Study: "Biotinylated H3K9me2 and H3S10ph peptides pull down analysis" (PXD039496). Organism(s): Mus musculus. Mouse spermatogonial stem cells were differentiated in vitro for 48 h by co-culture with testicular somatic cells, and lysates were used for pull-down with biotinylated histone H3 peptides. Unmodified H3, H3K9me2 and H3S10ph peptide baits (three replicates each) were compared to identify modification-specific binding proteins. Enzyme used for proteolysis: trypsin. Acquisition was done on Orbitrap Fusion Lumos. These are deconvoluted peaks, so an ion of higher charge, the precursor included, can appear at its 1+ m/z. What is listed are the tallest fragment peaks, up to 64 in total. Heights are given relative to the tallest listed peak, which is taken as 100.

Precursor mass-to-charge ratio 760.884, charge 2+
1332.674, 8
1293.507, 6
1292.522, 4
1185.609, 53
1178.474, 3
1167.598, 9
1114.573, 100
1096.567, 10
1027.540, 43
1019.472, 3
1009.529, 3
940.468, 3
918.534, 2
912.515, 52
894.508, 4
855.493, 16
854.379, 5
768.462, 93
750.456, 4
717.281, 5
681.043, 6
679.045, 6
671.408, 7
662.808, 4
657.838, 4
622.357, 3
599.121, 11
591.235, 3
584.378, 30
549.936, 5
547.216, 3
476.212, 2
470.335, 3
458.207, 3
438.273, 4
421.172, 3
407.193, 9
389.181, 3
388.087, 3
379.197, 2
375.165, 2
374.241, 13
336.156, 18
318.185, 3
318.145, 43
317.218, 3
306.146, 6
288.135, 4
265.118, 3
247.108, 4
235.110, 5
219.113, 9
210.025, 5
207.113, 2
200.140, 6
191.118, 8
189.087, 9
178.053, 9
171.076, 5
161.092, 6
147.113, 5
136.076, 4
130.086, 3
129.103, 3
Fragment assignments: 147.113 [y1 +K]; 317.218 [y3 +GI]; 374.241 [y4 +G]; 584.378 [y6 +PL]; 671.408 [y7 +S]; 768.462 [y8 +P]; 855.493 [y9 +S]; 912.515 [y10 +G]; 1027.540 [y11 +D]; 1114.573 [y12 +S]; 1185.609 [y13 +A]; 1332.674 [y14 +F]; 189.087 [b2 +TS]; 336.156 [b3 +F]; 407.193 [b4 +A]; 129.103 [y1-H2O]; 130.086 [y1-NH3]; 750.456 [y8-H2O]; 894.508 [y10-H2O]; 1009.529 [y11-H2O]; 1096.567 [y12-H2O]; 1167.598 [y13-H2O]; 657.838 [y14-H2O^2+]; 171.076 [b2-H2O]; 318.145 [b3-H2O]; 389.181 [b4-H2O]; 476.212 [b5-H2O]; 161.092 [a2]; 379.197 [a4]; 191.118 [internal-FA-CO]; 207.113 [internal-SF-CO]; 219.113 [internal-FA]; 235.110 [internal-SF]; 288.135 [internal-SFA-H2O]; 306.146 [internal-SFA]; 421.172 [internal-FASD]; 438.273 [internal-PLGGI]
Call: TSFASDGSPSPLGGIK (secure)
Mods: none
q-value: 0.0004
From protein: 5'-3' exoribonuclease 2 (Xrn2, Q9DBR1)
Protein's organism: Mus musculus
Neutral mass: 1519.753 Da
Cleavage: one end was not made by the enzyme
Order not shown by the fragments: T1-S2, P11-L12, G14-I15